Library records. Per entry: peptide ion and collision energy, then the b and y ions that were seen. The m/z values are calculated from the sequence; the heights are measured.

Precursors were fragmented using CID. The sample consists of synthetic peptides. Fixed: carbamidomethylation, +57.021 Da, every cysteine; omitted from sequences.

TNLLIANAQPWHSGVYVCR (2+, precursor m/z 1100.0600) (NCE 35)
329.182 = 1 b3
335.150 = 1 y2
434.218 = 2 y3
442.266 = 6 b4
555.350 = 5 b5
597.281 = 11 y4
626.387 = 4 b6
630.801 = 1 y10^2+
680.362 = 2 b12^2+
696.350 = 3 y5
730.349 = 2 y12^2+
740.430 = 3 b7
752.389 = 1 b14^2+
753.371 = 7 y6
787.370 = 3 y13^2+
811.467 = 7 b8
840.403 = 22 y7
883.455 = 2 b16^2+
932.989 = 1 b17^2+
935.973 = 5 y16^2+
939.526 = 6 b9
977.462 = 15 y8
992.515 = 2 y17^2+
1013.004 = 3 b18^2+
1036.579 = 27 b10
1049.536 = 4 y18^2+
1163.542 = 3 y9
1222.658 = 1 b11
1260.594 = 100 y10
1359.717 = 9 b12
1388.653 = 17 y11
1446.749 = 5 b13
1459.690 = 12 y12
1503.770 = 3 b14
1573.733 = 12 y13
1602.839 = 9 b15
1644.770 = 24 y14
1757.854 = 4 y15
1765.902 = 2 b16
1864.970 = 4 b17
1870.938 = 1 y16

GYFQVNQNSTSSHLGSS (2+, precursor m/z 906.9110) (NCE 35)
363.187 = 3 y4
368.160 = 10 b3
496.219 = 16 b4
500.246 = 10 y5
587.278 = 10 y6
595.287 = 62 b5
609.771 = 3 y12^2+
659.305 = 5 y13^2+
674.310 = 32 y7
709.330 = 27 b6
723.334 = 27 y14^2+
725.821 = 4 b13^2+
775.358 = 38 y8
782.363 = 13 b14^2+
796.869 = 34 y15^2+
810.874 = 14 b15^2+
837.389 = 40 b7
854.390 = 29 b16^2+
862.390 = 84 y9
878.400 = 17 y16^2+
951.432 = 38 b8
976.433 = 38 y10
1038.464 = 30 b9
1104.492 = 19 y11
1139.512 = 22 b10
1218.535 = 100 y12
1226.544 = 11 b11
1313.576 = 12 b12
1317.603 = 46 y13
1445.661 = 13 y14
1450.635 = 18 b13
1563.719 = 6 b14
1592.730 = 2 y15

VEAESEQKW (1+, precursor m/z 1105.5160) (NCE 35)
333.192 = 4 y2
429.198 = 14 b4
461.251 = 19 y3
516.230 = 7 b5
590.293 = 6 y4
645.273 = 30 b6
677.325 = 51 y5
773.331 = 94 b7
806.368 = 13 y6
877.405 = 100 y7
901.426 = 80 b8
1006.448 = 5 y8

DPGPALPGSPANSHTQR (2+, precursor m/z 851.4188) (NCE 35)
270.108 = 1 b3
303.178 = 1 y2
367.161 = 1 b4
404.225 = 1 y3
438.198 = 2 b5
499.244 = 1 y9^2+
527.755 = 1 y10^2+
541.284 = 1 y4
551.282 = 15 b6
576.281 = 5 y11^2+
628.316 = 1 y5
632.823 = 1 y12^2+
648.335 = 1 b7
668.342 = 1 y13^2+
700.334 = 1 b15^2+
705.357 = 1 b8
716.868 = 7 y14^2+
742.359 = 1 y6
745.379 = 14 y15^2+
764.363 = 1 b16^2+
792.389 = 3 b9
793.905 = 100 y16^2+
813.396 = 1 y7
889.441 = 1 b10
910.449 = 6 y8
960.479 = 1 b11
997.481 = 1 y9
1054.502 = 1 y10
1074.521 = 1 b12
1151.555 = 46 y11
1161.553 = 1 b13
1264.639 = 2 y12
1298.612 = 1 b14
1335.676 = 1 y13
1399.660 = 1 b15
1432.729 = 1 y14
1489.751 = 1 y15
1527.719 = 1 b16

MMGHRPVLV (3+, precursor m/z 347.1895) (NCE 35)
118.086 = 6 y1
229.088 = 1 b4^2+
231.170 = 1 y2
263.088 = 1 b2
292.200 = 1 y5^2+
307.139 = 1 b5^2+
320.110 = 1 b3
330.239 = 1 y3
360.729 = 1 y6^2+
389.240 = 5 y7^2+
405.199 = 8 b7^2+
427.292 = 1 y4
454.760 = 19 y8^2+
457.169 = 1 b4
461.741 = 100 b8^2+
583.393 = 1 y5
613.270 = 1 b5
720.452 = 1 y6
777.473 = 1 y7
809.391 = 1 b7

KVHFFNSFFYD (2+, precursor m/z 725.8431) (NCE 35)
228.171 = 1 b2
297.108 = 11 y2
330.187 = 1 b5^2+
365.230 = 4 b3
387.208 = 1 b6^2+
430.724 = 1 b7^2+
444.177 = 3 y3
504.259 = 3 b8^2+
512.298 = 5 b4
577.793 = 28 b9^2+
591.245 = 1 y4
612.261 = 1 y9^2+
659.324 = 100 b10^2+
659.366 = 100 b5
661.796 = 1 y10^2+
678.277 = 1 y5
773.409 = 5 b6
792.320 = 2 y6
860.441 = 4 b7
939.388 = 4 y7
1007.510 = 16 b8
1086.457 = 4 y8
1154.578 = 30 b9
1223.516 = 3 y9
1317.641 = 1 b10
1322.584 = 1 y10

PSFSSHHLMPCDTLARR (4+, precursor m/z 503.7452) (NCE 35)
166.114 = 1 y2^2+
172.452 = 1 y4^3+
175.119 = 3 y1
185.092 = 7 b2
206.134 = 1 y5^3+
244.477 = 2 y6^3+
258.174 = 3 y4^2+
260.786 = 1 b7^3+
298.480 = 2 b8^3+
308.698 = 41 y5^2+
322.145 = 2 b6^2+
330.171 = 2 y8^3+
331.220 = 1 y2
332.160 = 2 b3
342.160 = 2 b9^3+
366.212 = 1 y6^2+
373.851 = 3 y9^3+
390.675 = 34 b7^2+
402.257 = 5 y3
411.546 = 6 y10^3+
419.193 = 2 b4
446.227 = 5 y7^2+
447.217 = 13 b8^2+
457.232 = 70 y11^3+
466.197 = 4 b12^3+
494.753 = 59 y8^2+
499.880 = 1 b13^3+
506.225 = 1 b5
512.737 = 2 b9^2+
515.341 = 1 y4
531.929 = 6 y13^3+
537.575 = 1 b14^3+
560.273 = 19 y9^2+
560.940 = 36 y14^3+
561.254 = 36 b15^3+
561.263 = 36 b10^2+
609.963 = 86 y15^3+
613.287 = 5 b16^3+
616.389 = 4 y5
616.816 = 48 y10^2+
638.974 = 100 y16^3+
641.279 = 7 b11^2+
643.283 = 18 b6
685.345 = 16 y11^2+
698.792 = 20 b12^2+
731.416 = 1 y6
749.316 = 1 b13^2+
780.342 = 2 b7
797.391 = 2 y13^2+
840.906 = 4 y14^2+
841.377 = 4 b15^2+
891.447 = 1 y7
893.426 = 2 b8
914.441 = 1 y15^2+
1024.467 = 4 b9

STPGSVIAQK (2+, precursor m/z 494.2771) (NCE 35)
147.113 = 1 y1
189.087 = 3 b2
275.171 = 1 y2
286.140 = 1 b3
323.200 = 1 y6^2+
343.161 = 1 b4
346.208 = 1 y3
400.237 = 100 y8^2+
430.193 = 1 b5
450.761 = 1 y9^2+
459.293 = 1 y4
529.262 = 1 b6
558.361 = 1 y5
642.346 = 1 b7
645.393 = 1 y6
702.414 = 1 y7
713.383 = 1 b8
799.467 = 11 y8
841.441 = 1 b9
900.515 = 1 y9

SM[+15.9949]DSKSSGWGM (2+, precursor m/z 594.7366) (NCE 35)
207.080 = 30 y2
235.075 = 21 b2
283.118 = 1 b5^2+
350.102 = 12 b3
370.150 = 5 b7^2+
393.159 = 13 y3
420.189 = 2 y8^2+
437.134 = 20 b4
450.181 = 9 y4
477.703 = 42 y9^2+
491.700 = 56 b9^2+
520.211 = 89 b10^2+
537.213 = 18 y5
551.221 = 16 y10^2+
565.229 = 29 b5
624.245 = 16 y6
652.261 = 17 b6
739.293 = 22 b7
752.340 = 13 y7
796.314 = 17 b8
839.372 = 29 y8
954.399 = 100 y9
982.393 = 90 b9
1039.415 = 19 b10
1101.434 = 1 y10

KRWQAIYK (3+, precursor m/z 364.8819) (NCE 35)
143.105 = 2 b2^2+
147.113 = 17 y1
155.592 = 1 y2^2+
212.134 = 4 y3^2+
236.145 = 5 b3^2+
247.652 = 3 y4^2+
285.203 = 3 b2
300.174 = 1 b4^2+
310.176 = 25 y2
335.693 = 2 b5^2+
392.235 = 16 b6^2+
404.721 = 26 y6^2+
423.260 = 25 y3
471.283 = 3 b3
473.767 = 21 b7^2+
482.772 = 100 y7^2+
494.297 = 36 y4
599.341 = 2 b4
622.356 = 2 y5
670.378 = 1 b5
783.462 = 1 b6
808.435 = 3 y6